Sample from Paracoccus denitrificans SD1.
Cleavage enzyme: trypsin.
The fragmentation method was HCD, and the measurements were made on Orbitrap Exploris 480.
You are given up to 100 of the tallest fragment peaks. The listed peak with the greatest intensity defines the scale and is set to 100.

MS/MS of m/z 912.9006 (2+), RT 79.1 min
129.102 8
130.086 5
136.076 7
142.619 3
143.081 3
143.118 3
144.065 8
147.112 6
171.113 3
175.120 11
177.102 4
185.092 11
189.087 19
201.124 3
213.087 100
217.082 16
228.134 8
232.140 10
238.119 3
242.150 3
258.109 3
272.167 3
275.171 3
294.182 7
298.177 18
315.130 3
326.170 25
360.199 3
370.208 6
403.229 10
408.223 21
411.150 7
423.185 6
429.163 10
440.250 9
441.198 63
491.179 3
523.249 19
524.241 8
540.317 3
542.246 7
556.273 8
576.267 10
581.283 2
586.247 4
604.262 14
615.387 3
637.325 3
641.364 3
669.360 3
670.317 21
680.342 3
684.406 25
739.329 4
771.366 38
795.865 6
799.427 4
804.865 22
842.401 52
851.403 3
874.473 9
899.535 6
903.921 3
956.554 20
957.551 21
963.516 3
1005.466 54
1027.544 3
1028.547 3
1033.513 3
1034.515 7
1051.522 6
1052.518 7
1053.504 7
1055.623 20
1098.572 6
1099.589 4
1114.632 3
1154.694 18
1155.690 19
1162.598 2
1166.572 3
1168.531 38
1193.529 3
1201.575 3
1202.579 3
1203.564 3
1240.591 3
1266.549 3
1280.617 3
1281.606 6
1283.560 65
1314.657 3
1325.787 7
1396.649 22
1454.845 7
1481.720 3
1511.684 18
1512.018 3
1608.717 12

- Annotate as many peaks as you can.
  129.102 [y1-18], 130.086 [y1-17], 136.076 [imm Y], 147.112 [y1], 185.092 [int PD-28], 189.087 [a2], 213.087 [int PD], 217.082 [b2], 294.182 [y2], 326.170 [int PDI], 408.223 [y3], 411.150 [b4-18], 429.163 [b4], 441.198 [int PDID], 523.249 [y4], 524.241 [b5-18], 542.246 [b5], 604.262 [int PDIDY], 670.317 [y5], 771.366 [y6], 795.865 [y13-18^2], 804.865 [y13^2], 842.401 [y7], 1005.466 [y8], 1168.531 [y9], 1283.560 [y10], 1396.649 [y11], 1511.684 [y12], 1608.717 [y13]

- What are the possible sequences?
  DTPDIDYYATFDNFK (prob. 99%)
Probably co-isolated: QIAMHIAATNPASLSEADLDPALVER (3+, m/z 911.80): 175.120 [y1], 242.150 [b2], 403.229 [y3], 581.283 [b5], 684.406 [y6], 799.427 [y7], 1027.544 [y9], 1098.572 [y10], 1314.657 [y12]